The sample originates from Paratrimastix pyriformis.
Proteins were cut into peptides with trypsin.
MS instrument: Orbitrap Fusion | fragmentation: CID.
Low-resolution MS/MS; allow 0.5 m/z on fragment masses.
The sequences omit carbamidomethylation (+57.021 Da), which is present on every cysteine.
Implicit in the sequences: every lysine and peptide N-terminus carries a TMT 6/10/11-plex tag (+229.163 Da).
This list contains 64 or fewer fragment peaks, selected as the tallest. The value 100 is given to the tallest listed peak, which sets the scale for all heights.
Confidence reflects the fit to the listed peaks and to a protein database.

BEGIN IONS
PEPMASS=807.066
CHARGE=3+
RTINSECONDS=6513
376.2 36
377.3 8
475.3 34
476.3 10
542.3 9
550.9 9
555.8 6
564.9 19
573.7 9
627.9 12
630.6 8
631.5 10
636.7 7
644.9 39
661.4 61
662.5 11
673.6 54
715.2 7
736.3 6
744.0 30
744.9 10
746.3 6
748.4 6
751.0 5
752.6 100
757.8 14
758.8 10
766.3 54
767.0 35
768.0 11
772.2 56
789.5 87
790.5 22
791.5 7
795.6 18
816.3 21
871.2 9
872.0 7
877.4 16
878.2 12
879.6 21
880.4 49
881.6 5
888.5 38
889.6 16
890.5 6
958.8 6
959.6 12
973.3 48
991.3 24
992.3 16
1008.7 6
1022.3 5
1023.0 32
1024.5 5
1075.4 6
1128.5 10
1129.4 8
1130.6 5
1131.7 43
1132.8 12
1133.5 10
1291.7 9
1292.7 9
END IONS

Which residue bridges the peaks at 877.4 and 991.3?
With a residue mass of 114.0, asparagine (N) matches the gap of 113.9.

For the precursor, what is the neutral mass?
It comes to 2418.176 Da, via (m/z − 1.00728) × 3.

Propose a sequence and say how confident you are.
TCWAENHCGWVQWVK
Match confidence: 0.99

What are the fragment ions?
376.2 [y1] | 475.3 [y2] | 661.4 [y3] | 789.5 [y4] | 888.5 [y5] | 1131.7 [y7] | 1291.7 [y8] | 715.2 [y9++] | 772.2 [y10++] | 748.4 [b4] | 877.4 [b5] | 991.3 [b6] | 1128.5 [b7] | 564.9 [b7++] | 644.9 [b8++] | 673.6 [b9++] | 766.3 [b10++] | 816.3 [b11++] | 880.4 [b12++] | 973.3 [b13++] | 555.8 [b7-H2O++] | 757.8 [b10-NH3++ or b10-H2O++] | 377.3 [y1 isotope] | 476.3 [y2 isotope] | 662.5 [y3 isotope] | 790.5 [y4 isotope] | 878.2 [b5 isotope] | 889.6 [y5 isotope] | 992.3 [b6 isotope] | 1129.4 [b7 isotope] | 1132.8 [y7 isotope] | 1292.7 [y8 isotope]